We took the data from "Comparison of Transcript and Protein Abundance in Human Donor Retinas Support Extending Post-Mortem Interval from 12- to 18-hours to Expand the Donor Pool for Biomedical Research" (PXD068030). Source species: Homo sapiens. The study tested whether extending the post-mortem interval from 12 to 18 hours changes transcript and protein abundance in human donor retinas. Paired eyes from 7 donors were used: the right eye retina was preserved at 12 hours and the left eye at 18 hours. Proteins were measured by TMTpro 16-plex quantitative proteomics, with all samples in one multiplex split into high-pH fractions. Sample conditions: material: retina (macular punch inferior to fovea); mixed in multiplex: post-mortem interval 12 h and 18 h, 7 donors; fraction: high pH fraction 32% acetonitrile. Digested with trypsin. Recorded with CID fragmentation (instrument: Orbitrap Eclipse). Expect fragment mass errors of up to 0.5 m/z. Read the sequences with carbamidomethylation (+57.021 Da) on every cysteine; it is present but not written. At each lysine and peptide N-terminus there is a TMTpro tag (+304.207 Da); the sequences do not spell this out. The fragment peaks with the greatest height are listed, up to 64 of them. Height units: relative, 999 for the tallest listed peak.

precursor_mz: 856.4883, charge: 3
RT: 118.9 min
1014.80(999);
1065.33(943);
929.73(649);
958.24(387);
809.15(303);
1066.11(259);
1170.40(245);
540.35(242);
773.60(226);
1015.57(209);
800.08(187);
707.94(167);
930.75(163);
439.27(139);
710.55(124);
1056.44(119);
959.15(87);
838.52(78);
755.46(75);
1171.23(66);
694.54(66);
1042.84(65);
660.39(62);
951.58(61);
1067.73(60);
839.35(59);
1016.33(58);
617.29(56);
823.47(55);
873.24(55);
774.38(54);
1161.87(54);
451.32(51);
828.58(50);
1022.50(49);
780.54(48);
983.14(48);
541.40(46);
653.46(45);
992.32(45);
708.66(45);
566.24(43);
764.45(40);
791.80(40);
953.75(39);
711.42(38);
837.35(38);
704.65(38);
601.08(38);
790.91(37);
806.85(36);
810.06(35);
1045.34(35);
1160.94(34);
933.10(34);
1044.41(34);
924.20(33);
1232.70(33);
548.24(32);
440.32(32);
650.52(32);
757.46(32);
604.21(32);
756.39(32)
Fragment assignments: y4 (439.27), y5 (540.35), y6 (653.46), y7 (710.55), y8 (823.47), y9 (951.58), y10 (1022.50), b9 (1232.70), b12^2+ (773.60), b13^2+ (809.15), b15^2+ (929.73), b16^2+ (958.24), b17^2+ (1014.80), b18^2+ (1065.33), b20^2+ (1170.40), b11-18^2+ (707.94), b13-18^2+ (800.08), y4 isotope (440.32), y5 isotope (541.40), y7 isotope (711.42)
Match: GEDEAELALSLLAQLGITPLPL
Posterior probability: 90%
Formula: C110[13C]7H196N24[15N]2O37 | Precursor error: +0.0 ppm | Matched intensity: 65% | Organism: Homo sapiens